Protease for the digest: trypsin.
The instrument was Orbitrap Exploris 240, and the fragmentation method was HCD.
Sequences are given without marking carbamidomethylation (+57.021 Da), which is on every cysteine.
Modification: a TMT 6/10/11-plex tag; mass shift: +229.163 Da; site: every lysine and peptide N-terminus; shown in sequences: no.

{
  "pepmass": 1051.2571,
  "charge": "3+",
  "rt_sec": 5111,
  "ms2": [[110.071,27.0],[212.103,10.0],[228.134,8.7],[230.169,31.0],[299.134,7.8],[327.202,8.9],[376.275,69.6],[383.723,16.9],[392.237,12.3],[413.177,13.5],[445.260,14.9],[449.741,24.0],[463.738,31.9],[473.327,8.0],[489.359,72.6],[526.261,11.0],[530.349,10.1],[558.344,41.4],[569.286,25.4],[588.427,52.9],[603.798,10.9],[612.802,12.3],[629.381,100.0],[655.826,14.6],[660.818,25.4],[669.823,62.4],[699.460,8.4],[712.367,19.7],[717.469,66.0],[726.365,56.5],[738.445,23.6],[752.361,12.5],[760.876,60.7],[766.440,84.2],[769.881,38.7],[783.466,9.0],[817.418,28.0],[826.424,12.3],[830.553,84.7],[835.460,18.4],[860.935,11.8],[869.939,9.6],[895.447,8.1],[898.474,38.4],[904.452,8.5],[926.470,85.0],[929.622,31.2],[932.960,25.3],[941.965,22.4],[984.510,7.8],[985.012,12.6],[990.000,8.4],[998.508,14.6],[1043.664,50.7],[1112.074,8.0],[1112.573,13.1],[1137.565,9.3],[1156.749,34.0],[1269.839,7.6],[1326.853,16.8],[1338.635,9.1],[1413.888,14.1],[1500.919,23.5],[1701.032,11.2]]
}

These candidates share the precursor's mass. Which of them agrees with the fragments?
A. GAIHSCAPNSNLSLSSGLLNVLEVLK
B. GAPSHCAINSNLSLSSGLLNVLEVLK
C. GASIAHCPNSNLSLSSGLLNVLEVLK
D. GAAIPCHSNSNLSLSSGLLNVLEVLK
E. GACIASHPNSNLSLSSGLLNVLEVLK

Choice C (GASIAHCPNSNLSLSSGLLNVLEVLK). In terms of matched b and y ions, the counts are 27 for A, 25 for B, 32 for C, 25 for D and 27 for E.

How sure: 99%
Fragment ions: 376.275 [y_1], 489.359 [y_2], 588.427 [y_3], 717.469 [y_4], 830.553 [y_5], 929.622 [y_6], 1043.664 [y_7], 1156.749 [y_8], 1269.839 [y_9], 1326.853 [y_10], 1413.888 [y_11], 1500.919 [y_12], 1701.032 [y_14], 445.260 [b_3], 558.344 [b_4], 629.381 [b_5], 766.440 [b_6], 383.723 [b_6^2+], 926.470 [b_7], 463.738 [b_7^2+], 1137.565 [b_9], 569.286 [b_9^2+], 612.802 [b_10^2+], 1338.635 [b_11], 669.823 [b_11^2+], 726.365 [b_12^2+], 769.881 [b_13^2+], 826.424 [b_14^2+], 869.939 [b_15^2+], 941.965 [b_17^2+], 998.508 [b_18^2+], 1112.074 [b_20^2+], 699.460 [y_4-H2O], 603.798 [b_10-H2O^2+], 660.818 [b_11-H2O^2+], 760.876 [b_13-H2O^2+], 817.418 [b_14-H2O^2+], 860.935 [b_15-H2O^2+], 904.452 [b_16-H2O^2+], 932.960 [b_17-H2O^2+], 990.000 [b_18-NH3^2+], 530.349 [a_4], 738.445 [a_6], 898.474 [a_7], 212.103 [internal-PN], 228.134 [internal-NL], 299.134 [internal-PNS], 327.202 [internal-LNV], 413.177 [internal-PNSN], 526.261 [internal-PNSNL], 110.071 [Imm-H], 230.169 [whole tag], 1112.573 [b_20^2+ isotope]